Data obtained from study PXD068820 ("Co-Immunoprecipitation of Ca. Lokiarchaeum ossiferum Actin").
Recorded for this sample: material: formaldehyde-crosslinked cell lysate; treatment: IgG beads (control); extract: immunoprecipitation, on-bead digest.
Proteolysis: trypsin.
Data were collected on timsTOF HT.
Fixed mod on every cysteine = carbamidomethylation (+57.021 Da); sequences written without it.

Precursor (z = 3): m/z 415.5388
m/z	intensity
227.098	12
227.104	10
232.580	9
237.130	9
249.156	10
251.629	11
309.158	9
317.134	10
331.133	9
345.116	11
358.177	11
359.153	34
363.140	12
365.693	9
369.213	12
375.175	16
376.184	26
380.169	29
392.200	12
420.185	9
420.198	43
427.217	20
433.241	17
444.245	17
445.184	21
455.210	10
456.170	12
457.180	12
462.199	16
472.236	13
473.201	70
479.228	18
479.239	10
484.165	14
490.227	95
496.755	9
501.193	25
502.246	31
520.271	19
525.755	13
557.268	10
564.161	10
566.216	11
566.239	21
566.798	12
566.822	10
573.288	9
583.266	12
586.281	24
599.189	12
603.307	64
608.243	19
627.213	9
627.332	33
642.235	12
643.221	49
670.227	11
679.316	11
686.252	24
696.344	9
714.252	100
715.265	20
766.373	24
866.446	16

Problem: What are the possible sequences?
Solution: NQHVYLNNDK 99%

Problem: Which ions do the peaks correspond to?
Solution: 358.18 (y3-H2O), 359.15 (y3-NH3), 363.14 (b3-NH3), 375.18 (y6-NH3++), 376.18 (y3), 380.17 (b3), 473.20 (y4-NH3), 479.24 (b4), 490.23 (y4), 557.27 (y9-NH3++), 586.28 (y5-NH3), 603.31 (y5), 766.37 (y6)

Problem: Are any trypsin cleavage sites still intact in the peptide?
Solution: None present.